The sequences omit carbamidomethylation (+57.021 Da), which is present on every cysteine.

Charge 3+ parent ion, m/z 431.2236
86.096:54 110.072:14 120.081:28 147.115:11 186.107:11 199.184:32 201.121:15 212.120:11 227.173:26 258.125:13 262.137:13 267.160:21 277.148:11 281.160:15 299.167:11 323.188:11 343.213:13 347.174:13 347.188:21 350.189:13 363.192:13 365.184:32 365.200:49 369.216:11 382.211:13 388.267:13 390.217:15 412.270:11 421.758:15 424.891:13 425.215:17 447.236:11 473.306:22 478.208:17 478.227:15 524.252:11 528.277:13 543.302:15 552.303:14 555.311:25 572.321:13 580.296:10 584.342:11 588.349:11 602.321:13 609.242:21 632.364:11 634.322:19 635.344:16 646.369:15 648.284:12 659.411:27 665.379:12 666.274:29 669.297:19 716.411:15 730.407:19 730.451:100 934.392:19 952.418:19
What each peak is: 147.115 -> y1, 262.137 -> y2, 363.192 -> y3, 478.208 -> y4, 666.274 -> y6, 952.418 -> y9, 227.173 -> b2, 934.392 -> y9-H2O, 524.252 -> y10-H2O++, 199.184 -> a2, 425.215 -> p-H2O+++, 86.096 -> immonium L/I
Plausible peptides:
- ILIANTGMDTDK (98%)
Mods: none
Explained intensity: 23%
Cleavages seen: 7 of 11
Taxon: Homo sapiens
Neutral mass: 1290.649 Da

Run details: The sample originates from Homo sapiens. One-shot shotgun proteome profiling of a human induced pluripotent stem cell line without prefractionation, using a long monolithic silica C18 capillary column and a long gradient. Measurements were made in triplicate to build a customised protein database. Cleavage enzyme: trypsin. Analysis was carried out on TripleTOF 5600.